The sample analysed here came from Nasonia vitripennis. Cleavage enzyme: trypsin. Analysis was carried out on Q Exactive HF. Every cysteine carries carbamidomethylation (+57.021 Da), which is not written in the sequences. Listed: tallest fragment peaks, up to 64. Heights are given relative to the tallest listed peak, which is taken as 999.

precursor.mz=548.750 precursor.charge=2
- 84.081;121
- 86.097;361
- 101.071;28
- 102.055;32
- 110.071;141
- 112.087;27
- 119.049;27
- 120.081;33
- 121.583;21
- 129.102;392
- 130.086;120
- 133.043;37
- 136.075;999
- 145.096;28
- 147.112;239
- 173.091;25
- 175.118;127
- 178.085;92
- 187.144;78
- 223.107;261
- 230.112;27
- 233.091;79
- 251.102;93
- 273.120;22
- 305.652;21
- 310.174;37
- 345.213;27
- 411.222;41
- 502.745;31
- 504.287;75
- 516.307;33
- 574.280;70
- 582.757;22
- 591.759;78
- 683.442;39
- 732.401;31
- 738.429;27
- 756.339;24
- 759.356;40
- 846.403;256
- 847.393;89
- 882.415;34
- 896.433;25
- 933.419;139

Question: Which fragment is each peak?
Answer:
m/z 84.081: imm(K-NH3)
m/z 101.071: imm(Q)
m/z 129.102: y1-H2O
m/z 130.086: y1-NH3
m/z 136.075: imm(Y)
m/z 147.112: y1
m/z 223.107: a2
m/z 233.091: b2-H2O
m/z 251.102: b2
m/z 273.120: int SGQ
m/z 310.174: y2
m/z 411.222: y3
m/z 574.280: y4
m/z 759.356: y6
m/z 846.403: y7
m/z 933.419: y8

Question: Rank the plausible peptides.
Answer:
1. YSSGQYTYK [0.99]

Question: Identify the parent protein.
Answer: Phosphatidylinositol transfer protein N-terminal domain-containing protein (100118122, A0A7M7GCT6), residues 57 to 65.

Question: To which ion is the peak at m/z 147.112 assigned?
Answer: The peak at m/z 147.112 is assigned to y1, which represents the last residue (K), charge 1+.

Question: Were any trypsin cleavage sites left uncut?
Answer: No site was missed.